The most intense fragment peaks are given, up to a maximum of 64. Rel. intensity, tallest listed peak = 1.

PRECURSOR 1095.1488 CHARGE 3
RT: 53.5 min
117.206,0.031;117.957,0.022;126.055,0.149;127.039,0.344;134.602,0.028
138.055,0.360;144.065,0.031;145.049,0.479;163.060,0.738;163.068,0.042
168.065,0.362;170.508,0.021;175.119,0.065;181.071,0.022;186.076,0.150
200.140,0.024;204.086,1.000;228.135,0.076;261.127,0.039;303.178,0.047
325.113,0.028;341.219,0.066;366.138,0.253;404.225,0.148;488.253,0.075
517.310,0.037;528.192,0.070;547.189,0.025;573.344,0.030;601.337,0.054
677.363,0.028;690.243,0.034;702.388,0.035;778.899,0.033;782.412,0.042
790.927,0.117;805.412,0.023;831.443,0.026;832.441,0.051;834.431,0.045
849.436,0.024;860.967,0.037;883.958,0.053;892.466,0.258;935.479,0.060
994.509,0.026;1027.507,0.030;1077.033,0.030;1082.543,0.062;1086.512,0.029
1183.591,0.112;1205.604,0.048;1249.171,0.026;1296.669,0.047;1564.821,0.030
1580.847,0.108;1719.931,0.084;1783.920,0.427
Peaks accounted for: {"138.055": "ox HexNAc fragment", "144.065": "ox HexNAc fragment", "168.065": "ox HexNAc-2H2O", "175.119": "y(1)", "186.076": "ox HexNAc-H2O", "200.140": "a(2)", "204.086": "ox HexNAc", "228.135": "b(2)", "261.127": "internal-LM[+15.9949]", "303.178": "y(2)", "341.219": "b(3)", "366.138": "ox HexHexNAc", "404.225": "y(3)", "488.253": "b(4)", "517.310": "y(4)", "528.192": "ox Hex2HexNAc", "573.344": "a(5)", "601.337": "b(5)", "677.363": "y(11)++", "702.388": "b(6)", "790.927": "Y0++", "831.443": "b(7)-H2O", "892.466": "Y1++", "1580.847": "Y0", "1783.920": "Y1"}
Candidate sequences:
  LNLM[+15.9949]LTFTN[+1702.5813]ITQR, probability 90%
Mods: oxidation on M4 and an N-glycan of composition HexNAc2Hex8 on N9
Formula: C133H223N21O71S
Theoretical neutral mass: 3282.4206 Da
Neutral mass: 3282.425 Da
Order not fixed by the main ion series: L1-N2, F7-N9

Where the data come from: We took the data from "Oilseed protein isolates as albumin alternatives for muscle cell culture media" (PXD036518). Conditions of this sample: organism: Glycine max; material: soybean protein isolate; extract: alkaline extraction, acid precipitation, soluble at pH 7.2, ultrafiltration 3 kDa. Cleaved with trypsin. Note that the data were acquired on Orbitrap Exploris 480 with HCD fragmentation.